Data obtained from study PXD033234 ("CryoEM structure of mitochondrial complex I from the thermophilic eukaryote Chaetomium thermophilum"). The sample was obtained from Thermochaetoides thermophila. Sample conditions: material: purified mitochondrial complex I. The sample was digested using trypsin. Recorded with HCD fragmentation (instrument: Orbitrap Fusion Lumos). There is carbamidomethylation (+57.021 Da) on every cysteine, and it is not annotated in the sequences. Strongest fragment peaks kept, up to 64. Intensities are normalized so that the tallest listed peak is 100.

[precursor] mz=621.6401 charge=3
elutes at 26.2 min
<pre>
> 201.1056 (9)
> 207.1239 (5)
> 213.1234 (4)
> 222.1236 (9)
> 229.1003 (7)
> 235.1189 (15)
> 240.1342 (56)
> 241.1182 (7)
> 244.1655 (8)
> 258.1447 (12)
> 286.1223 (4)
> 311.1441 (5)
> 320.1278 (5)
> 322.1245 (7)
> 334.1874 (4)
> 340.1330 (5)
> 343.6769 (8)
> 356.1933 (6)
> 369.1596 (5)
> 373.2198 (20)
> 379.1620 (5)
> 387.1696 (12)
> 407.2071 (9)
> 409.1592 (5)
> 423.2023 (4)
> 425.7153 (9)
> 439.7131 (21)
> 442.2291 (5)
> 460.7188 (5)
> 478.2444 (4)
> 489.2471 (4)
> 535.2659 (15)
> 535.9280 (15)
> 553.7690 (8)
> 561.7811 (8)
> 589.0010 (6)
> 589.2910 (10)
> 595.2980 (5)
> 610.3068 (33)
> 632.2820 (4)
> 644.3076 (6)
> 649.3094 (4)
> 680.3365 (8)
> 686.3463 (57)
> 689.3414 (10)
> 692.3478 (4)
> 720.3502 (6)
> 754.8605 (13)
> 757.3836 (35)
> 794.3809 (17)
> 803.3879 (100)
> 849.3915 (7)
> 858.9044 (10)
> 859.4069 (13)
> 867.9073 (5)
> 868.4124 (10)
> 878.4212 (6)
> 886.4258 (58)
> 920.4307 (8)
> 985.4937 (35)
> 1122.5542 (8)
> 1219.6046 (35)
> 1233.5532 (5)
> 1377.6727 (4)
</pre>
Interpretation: KEPMGTPHVEAPSEPTR [99%]
Elemental formula: C79H127N23O27S
Monoisotopic mass: 1861.8992 Da
Mass error: -0.4 ppm
Share of listed intensity explained: 81%
Cleavages seen: 13 of 16
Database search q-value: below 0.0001
Protein match: tRNA-intron lyase (CTHT_0069270, G0SHA1)
Location: 413-429
Protein's organism: Chaetomium thermophilum
Order not fixed by the main ion series: G5-T6, S13-E14, T16-R17
Ions assigned: y3+ (373.2198), y5+ (589.2910), y6+ (686.3463), y6++ (343.6769), y7+ (757.3836), y8+ (886.4258), y9+ (985.4937), y10+ (1122.5542), y10++ (561.7811), y11+ (1219.6046), y11++ (610.3068), y13+ (1377.6727), y13++ (689.3414), y14++ (754.8605), y15++ (803.3879), y15+++ (535.9280), y16++ (867.9073), b2+ (258.1447), b6+ (644.3076), b8+ (878.4212), b8++ (439.7131), b9++ (489.2471), b10++ (553.7690), b15++ (794.3809), y3-NH3+ (356.1933), y8-H2O+ (868.4124), y13-H2O++ (680.3365), y16-H2O++ (858.9044), b2-H2O+ (240.1342), b2-NH3+ (241.1182), PM-CO internal (201.1056), PH-CO internal (207.1239), PM internal (229.1003), PH internal (235.1189), PMG internal (286.1223), PHV internal (334.1874), PMGT internal (387.1696), y16-H2O++ M+1 (859.4069)